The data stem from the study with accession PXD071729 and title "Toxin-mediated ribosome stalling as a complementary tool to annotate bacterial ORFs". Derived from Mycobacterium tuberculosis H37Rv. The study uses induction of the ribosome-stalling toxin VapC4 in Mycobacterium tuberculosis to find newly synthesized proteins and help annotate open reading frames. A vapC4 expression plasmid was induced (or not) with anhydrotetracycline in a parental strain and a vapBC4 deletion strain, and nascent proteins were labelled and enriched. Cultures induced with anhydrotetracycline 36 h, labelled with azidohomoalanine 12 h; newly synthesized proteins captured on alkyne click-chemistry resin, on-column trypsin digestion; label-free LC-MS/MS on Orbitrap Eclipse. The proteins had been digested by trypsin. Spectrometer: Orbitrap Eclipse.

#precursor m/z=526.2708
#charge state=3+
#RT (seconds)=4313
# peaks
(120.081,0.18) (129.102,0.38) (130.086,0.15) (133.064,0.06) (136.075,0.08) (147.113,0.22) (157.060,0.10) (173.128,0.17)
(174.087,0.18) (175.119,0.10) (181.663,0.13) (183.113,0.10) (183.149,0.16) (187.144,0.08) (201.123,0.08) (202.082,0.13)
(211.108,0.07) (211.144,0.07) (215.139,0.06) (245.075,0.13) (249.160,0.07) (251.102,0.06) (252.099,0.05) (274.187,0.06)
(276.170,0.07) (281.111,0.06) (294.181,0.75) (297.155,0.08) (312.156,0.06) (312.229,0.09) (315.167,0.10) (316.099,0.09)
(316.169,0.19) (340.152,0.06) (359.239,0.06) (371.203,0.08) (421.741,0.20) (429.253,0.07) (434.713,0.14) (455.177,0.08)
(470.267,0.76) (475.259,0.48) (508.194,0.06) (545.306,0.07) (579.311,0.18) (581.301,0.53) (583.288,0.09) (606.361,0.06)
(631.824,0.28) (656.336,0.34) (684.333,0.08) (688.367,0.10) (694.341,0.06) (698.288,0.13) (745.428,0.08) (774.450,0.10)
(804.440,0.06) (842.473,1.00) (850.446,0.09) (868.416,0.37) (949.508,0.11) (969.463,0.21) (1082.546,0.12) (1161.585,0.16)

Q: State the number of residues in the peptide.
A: Its length is 14 residues.

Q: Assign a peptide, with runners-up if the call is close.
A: NSLTPDVRN[Deamidated]GIDFK
Match confidence: 98%

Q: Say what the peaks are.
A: 294.181 y2; 581.301 y10++; 475.259 y8++; 129.102 y1-H2O; 631.824 y11++; 147.113 y1; 174.087 a2; 120.081 imm. F; 579.311 y5; 1161.585 y10; 130.086 y1-NH3; 202.082 b2; 949.508 y8; 688.367 y12++; 315.167 b3; 850.446 y7; 583.288 internal PDVRN[Deamidated]; 371.203 internal DVR; 297.155 b3-H2O; 276.170 y2-H2O; 694.341 y6; 312.156 internal PDV

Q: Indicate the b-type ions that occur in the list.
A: b2 and b3.